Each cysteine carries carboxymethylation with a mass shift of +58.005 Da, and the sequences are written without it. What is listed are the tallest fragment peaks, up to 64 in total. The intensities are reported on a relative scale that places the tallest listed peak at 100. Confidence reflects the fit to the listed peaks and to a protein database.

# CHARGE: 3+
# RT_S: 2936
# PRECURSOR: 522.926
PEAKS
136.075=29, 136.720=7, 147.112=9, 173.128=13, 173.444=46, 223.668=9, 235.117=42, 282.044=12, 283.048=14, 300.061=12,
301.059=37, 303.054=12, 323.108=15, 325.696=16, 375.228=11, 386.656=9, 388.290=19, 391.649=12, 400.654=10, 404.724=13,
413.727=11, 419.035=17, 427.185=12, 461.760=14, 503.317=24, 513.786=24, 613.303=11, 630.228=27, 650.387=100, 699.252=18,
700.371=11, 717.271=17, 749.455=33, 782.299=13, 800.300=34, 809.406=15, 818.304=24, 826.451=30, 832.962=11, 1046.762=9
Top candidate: PHACYSTVFDKLK, 99%
PTMs: only the fixed ones
Chemical formula: C71H107N17O21S
Share of listed intensity explained: 51%
Bonds covered: 8 of 12
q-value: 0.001
Protein's organism: Bos taurus
Order not fixed by the main ion series: P1-H2, A3-Y5, K11-L12
Peak annotations: {"136.075": "Imm-Y", "147.112": "y1", "235.117": "b2", "325.696": "y5²⁺", "375.228": "y6²⁺", "388.290": "y3", "400.654": "b7-H2O²⁺", "503.317": "y4", "630.228": "b5", "650.387": "y5", "699.252": "b6-H2O", "717.271": "b6", "749.455": "y6", "800.300": "b7-H2O", "818.304": "b7"}

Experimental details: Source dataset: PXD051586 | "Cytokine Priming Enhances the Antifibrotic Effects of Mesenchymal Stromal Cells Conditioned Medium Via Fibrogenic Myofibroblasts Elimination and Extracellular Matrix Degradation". Source species: Homo sapiens. Recorded for this sample: strain: adipose-derived mesenchymal stromal cells; material: conditioned medium; treatment: none (resting); extract: proteins retained on 3 kDa filter. The enzyme used for digestion was trypsin. Tandem mass spectra were obtained on Orbitrap Fusion.